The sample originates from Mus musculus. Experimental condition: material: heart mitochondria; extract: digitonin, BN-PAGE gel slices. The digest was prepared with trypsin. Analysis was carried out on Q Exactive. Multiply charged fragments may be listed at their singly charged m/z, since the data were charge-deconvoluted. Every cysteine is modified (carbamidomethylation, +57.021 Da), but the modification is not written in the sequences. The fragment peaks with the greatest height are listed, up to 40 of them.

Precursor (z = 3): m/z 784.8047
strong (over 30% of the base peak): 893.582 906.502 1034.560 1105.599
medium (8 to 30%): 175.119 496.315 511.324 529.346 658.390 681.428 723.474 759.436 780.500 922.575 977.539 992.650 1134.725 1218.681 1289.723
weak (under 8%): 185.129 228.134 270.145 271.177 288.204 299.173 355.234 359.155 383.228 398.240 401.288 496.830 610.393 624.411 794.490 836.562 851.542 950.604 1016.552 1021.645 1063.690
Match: LVKPTAIIGVAAIAGAFTEQILR
P(correct): 99%
Other possibilities: none found
Modified residues: none; Elemental formula: C109H186N28O29; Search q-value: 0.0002; Order taken from the database: L1-A6
Matched peaks:
1034.560 → y9+
1105.599 → y10+
893.582 → b9+
906.502 → y7+
759.436 → y6+
977.539 → y8+
1134.725 → b12+
529.346 → y4+
175.119 → y1+
723.474 → b7+
1218.681 → y11+
1289.723 → y12+
658.390 → y5+
496.315 → PTAII internal
992.650 → b10+
383.228 → PTAI internal
355.234 → QIL internal
610.393 → b6+
288.204 → y2+
1063.690 → b11+
270.145 → PTA internal
624.411 → b13++
228.134 → GVA internal
185.129 → AI internal
836.562 → b8+
359.155 → TEQ internal
496.830 → b10++
271.177 → y2-NH3+
398.240 → KPTA internal
299.173 → GVAA internal
1016.552 → y9-H2O+
401.288 → y3+